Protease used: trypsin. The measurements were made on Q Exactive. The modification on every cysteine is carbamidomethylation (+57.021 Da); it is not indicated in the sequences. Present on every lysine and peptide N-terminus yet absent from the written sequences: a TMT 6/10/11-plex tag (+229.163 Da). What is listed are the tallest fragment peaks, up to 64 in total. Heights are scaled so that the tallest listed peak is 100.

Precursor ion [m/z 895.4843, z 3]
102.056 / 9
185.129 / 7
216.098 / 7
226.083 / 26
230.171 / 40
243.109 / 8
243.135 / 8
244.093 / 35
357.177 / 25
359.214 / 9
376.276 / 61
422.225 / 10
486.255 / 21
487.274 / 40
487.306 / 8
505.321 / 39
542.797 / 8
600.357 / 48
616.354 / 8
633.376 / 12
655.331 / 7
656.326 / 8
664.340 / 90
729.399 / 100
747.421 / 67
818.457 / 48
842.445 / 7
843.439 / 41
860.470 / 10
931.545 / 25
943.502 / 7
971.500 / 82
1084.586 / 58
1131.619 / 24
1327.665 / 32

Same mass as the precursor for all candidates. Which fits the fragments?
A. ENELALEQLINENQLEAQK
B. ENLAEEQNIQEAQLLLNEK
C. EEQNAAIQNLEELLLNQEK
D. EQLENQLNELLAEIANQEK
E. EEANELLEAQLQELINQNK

(D)

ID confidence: very strong, 99%
Peak annotations: b4+ at 729.399, b6+ at 971.500, y4+ at 747.421, y1+ at 376.276, b7+ at 1084.586, b3+ at 600.357, y5+ at 818.457, b5+ at 843.439, b2+ at 487.274, cleaved tag at 230.171, y2+ at 505.321, int(EN) at 244.093, b9+ at 1327.665, int(EN-H2O) at 226.083, int(LEN) at 357.177, y6+ at 931.545, y8+ at 1131.619, y3+ at 633.376, b1+ at 359.214, Imm-E at 102.056, int(NQ) at 243.109, int(LE) at 243.135, y2-H2O+ at 487.306, y3-NH3+ at 616.354, a6+ at 943.502, int(LA) at 185.129, int(EN-CO) at 216.098